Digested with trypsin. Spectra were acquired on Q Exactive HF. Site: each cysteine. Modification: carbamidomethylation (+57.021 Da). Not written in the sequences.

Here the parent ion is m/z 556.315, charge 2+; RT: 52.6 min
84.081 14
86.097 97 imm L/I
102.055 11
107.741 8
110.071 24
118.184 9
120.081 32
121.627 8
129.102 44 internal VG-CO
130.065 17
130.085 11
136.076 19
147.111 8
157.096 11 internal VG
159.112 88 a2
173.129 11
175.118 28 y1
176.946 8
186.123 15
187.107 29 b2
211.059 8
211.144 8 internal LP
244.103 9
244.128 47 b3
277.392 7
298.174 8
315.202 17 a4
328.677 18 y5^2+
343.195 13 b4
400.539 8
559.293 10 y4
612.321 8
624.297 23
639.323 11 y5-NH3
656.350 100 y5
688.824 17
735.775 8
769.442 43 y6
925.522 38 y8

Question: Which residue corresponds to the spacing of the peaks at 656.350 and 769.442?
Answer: A gap of 113.092 fits leucine or isoleucine (L/I), residue mass 113.084.

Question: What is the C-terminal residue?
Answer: R, arginine.

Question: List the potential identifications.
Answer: SVGVLPPTWR
Est. probability: 99%

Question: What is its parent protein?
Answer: Small ribosomal subunit protein uS15 N-terminal domain-containing protein (ASPBRDRAFT_195114, A0A1L9UL05), residues 131 to 140.

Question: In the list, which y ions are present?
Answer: y1, y4, y5, y6 and y8.

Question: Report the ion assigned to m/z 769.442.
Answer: For m/z 769.442, the assignment is y6: the last 6 residues (LPPTWR), charge 1+.

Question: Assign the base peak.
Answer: Peak m/z 656.350 -> y5: the last 5 residues (PPTWR), charge 1+.